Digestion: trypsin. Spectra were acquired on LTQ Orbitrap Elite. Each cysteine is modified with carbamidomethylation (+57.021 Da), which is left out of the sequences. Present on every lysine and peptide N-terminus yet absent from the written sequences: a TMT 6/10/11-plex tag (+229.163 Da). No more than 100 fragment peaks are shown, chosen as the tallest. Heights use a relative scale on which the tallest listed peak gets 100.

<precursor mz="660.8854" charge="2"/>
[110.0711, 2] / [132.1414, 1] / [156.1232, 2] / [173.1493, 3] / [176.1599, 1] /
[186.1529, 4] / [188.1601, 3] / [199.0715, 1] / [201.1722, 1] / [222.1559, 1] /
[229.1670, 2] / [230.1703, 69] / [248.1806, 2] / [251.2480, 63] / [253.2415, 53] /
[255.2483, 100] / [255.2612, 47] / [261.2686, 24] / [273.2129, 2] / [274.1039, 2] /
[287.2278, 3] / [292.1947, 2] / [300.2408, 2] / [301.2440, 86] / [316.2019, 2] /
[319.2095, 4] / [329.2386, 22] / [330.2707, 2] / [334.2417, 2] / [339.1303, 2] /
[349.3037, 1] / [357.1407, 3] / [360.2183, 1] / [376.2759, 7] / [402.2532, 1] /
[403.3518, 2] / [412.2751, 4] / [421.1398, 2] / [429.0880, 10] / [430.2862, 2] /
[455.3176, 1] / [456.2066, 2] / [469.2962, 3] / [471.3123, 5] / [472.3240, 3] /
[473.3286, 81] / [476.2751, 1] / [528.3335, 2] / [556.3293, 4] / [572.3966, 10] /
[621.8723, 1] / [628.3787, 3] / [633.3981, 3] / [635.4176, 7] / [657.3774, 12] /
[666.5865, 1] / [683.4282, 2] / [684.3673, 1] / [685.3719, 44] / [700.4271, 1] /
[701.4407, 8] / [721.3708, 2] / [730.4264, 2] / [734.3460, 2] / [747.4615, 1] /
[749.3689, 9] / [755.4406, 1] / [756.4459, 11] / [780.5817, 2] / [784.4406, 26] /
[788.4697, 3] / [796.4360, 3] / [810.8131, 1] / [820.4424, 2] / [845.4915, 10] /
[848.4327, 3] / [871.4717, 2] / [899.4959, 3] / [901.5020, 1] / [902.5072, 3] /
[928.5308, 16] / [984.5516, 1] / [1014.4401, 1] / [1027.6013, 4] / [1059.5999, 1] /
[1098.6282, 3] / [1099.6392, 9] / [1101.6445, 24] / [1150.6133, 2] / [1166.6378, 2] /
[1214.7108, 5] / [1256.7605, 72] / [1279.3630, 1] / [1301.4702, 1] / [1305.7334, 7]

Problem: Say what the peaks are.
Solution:
a(1) 301.2440
y(2) 473.3286
cleaved tag 230.1703
b(5)-CH4SO 685.3719
b(6)-CH4SO 784.4406
b(1) 329.2386
y(7)-CH4SO 928.5308
y(6) 845.4915
y(3) 572.3966
b(5) 749.3689
y(4) 701.4407
y(1) 376.2759
b(2)-CH4SO 412.2751
b(4)-CH4SO 556.3293
y(5) 788.4697
b(6) 848.4327
b(3)-CH4SO 469.2962
a(5) 721.3708
a(6) 820.4424
y(4)-H2O 683.4282
M[+15.9949]GSE internal 421.1398
GSE internal 274.1039
b(2) 476.2751
y(2)-H2O 455.3176

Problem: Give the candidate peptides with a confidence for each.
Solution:
- VM[+15.9949]GSEVPK: 0.99